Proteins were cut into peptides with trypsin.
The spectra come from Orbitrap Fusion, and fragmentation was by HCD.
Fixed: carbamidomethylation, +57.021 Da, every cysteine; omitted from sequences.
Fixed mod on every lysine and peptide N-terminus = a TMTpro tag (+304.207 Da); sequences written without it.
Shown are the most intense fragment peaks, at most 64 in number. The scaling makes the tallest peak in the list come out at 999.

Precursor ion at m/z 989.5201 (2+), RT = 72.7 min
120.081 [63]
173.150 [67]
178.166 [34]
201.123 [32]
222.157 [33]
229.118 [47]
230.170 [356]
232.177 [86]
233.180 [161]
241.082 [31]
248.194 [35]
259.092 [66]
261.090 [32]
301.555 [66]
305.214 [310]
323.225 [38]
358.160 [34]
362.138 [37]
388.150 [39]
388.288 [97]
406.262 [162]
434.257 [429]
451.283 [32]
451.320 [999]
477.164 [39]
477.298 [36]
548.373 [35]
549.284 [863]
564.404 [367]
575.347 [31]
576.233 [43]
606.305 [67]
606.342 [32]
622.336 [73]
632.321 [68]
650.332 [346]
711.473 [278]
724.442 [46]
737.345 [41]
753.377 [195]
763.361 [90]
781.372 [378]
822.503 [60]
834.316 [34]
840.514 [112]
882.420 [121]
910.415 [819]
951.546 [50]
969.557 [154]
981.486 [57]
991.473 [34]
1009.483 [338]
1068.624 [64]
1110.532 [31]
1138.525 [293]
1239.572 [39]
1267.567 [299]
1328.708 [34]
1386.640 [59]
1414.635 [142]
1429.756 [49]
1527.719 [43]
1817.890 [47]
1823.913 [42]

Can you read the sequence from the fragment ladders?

Converting the precursor at m/z 989.5201 (2+) to neutral mass gives 1977.026 Da.

Start at 19.018 (water plus a proton) and follow the y series from the C-terminus:
y1 451.320: +432.302 = K(+304.21)
y2 564.404: +113.084 = L/I
y3 711.473: +147.069 = F
y4 840.514: +129.041 = E
y5 969.557: +129.043 = E
y6 1068.624: +99.067 = V
y8 1328.708: +260.084 = perhaps E + M (order unknown)
y9 1429.756: +101.048 = T
Beyond the last y ion, up to the whole peptide (MH+): 548.28 = perhaps D + E, or M(+15.99) + P, after taking off the terminal +304.21 (order unknown)

b ladder, starting at 1.007 for a proton, read from the N-terminus:
b1 434.257: +433.250 = E with the terminal +304.21
b2 549.284: +115.027 = D
b3 650.332: +101.048 = T
b4 781.372: +131.040 = M
b5 910.415: +129.043 = E
b6 1009.483: +99.068 = V
b7 1138.525: +129.042 = E
b8 1267.567: +129.042 = E
b9 1414.635: +147.068 = F
b10 1527.719: +113.084 = L/I
From: last b ion; to: whole peptide (MH+ - H2O); difference: 432.30 = K(+304.21)

Peptide: EDTMEVEEFLK | calculated mass: 1977.026 Da. Telling L from I takes more than these masses.

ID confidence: 99%
Fragment assignments: y1 451.32; y2 564.40; y3 711.47; y4 840.51; y5 969.56; y6 1068.62; y8 1328.71; y9 1429.76; b1 434.26; b2 549.28; b3 650.33; b4 781.37; b5 910.42; b6 1009.48; b7 1138.53; b8 1267.57; b9 1414.64; b10 1527.72; y4-H2O 822.50; y5-H2O 951.55; b3-H2O 632.32; b4-H2O 763.36; b6-H2O 991.47; a1 406.26; a3 622.34; a4 753.38; a5 882.42; a6 981.49; a7 1110.53; a8 1239.57; a9 1386.64; int EV-CO 201.12; int EV 229.12; int EE-H2O 241.08; int EE 259.09; int ME 261.09; int EVE 358.16; int TME 362.14; int DTME 477.16; immonium F 120.08; whole tag 305.21